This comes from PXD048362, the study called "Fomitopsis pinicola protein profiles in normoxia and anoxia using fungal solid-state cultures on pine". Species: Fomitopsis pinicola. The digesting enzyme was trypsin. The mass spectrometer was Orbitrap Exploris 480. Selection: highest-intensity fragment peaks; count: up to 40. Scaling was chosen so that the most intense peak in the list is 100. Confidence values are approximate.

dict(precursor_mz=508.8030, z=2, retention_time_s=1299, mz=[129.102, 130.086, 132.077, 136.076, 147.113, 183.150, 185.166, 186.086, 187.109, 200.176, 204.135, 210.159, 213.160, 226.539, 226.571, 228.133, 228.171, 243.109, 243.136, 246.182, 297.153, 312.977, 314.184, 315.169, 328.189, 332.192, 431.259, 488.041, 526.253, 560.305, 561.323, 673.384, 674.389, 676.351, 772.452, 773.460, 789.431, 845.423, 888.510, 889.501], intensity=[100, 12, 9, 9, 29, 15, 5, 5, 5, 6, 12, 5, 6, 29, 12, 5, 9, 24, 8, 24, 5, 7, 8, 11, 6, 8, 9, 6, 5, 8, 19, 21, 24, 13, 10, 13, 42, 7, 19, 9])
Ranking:
1. KVIDVSEVK | 99%
Calculated mass: 1015.5914 Da; Error: +0.1 ppm; Explained intensity: 49%; Bonds covered: 6 of 8; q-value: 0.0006; Precursor neutral mass: 1015.591 Da; Residues the ladder does not order: V5-E7
Peak identities: y1-18 129.102, y1-17 130.086, y1 147.113, a2 200.176, b2-18 210.159, b2 228.171, y2 246.182, int. VID 328.189, y5 561.323, y6 676.351, y7 789.431, y8 888.510
Likely co-fragmented peptide: GGQVLEVQGK (2+, m/z 507.78): y2 204.135, b3 243.109, y3 332.192, y4 431.259, y5 560.305, y6 673.384, y7 772.452